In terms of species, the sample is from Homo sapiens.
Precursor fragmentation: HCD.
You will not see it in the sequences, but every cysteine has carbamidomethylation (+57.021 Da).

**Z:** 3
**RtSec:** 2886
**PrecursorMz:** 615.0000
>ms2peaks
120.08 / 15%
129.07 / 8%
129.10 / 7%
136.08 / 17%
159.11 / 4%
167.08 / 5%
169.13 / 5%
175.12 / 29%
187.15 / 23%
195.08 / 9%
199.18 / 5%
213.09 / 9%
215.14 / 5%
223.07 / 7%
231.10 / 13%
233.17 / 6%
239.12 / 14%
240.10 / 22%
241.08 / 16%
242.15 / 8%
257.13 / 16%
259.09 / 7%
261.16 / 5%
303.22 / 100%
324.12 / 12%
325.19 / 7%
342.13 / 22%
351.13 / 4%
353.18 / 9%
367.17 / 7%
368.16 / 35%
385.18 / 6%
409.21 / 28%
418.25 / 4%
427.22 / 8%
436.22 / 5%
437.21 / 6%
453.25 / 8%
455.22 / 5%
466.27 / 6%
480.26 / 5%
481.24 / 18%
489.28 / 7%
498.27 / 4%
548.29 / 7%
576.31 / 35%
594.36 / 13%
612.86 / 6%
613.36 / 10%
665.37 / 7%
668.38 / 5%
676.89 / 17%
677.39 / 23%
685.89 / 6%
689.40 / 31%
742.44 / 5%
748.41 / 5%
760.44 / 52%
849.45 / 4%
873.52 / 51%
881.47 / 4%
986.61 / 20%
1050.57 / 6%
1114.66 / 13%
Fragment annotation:
y(1) +R: 175.12
y(2) +K: 303.22
y(3) +D: 418.25
y(4) +A: 489.28
y(5) +S: 576.31
y(6) +L: 689.40
y(7) +A: 760.44
y(8) +L: 873.52
y(9) +I: 986.61
y(10) +Q: 1114.66
y(12)^2 +QQ: 685.89
y(13)^2 +I: 742.44
b(2) +EE: 259.09
y(11)-H2O^2: 612.86
y(11)-NH3^2: 613.36
y(12)-H2O^2: 676.89
y(12)-NH3^2: 677.39
b(2)-H2O: 241.08
b(3)-H2O: 342.13
b(4)-H2O: 455.22
a(2): 231.10
int TI-CO: 187.15
int TI: 215.14
int IQ: 242.15
int QQ: 257.13
int QQQ: 385.18
int IQQQ: 498.27
Best hit: EETIQQQILALSADKR
Probability: 90%
Matched intensity: 61% | Bonds covered: 13 of 15 | Source protein: Synapse-associated protein 1 (SYAP1, Q96A49) | Species: Homo sapiens | Precursor neutral mass: 1841.978 Da | Stretches of unproven order: none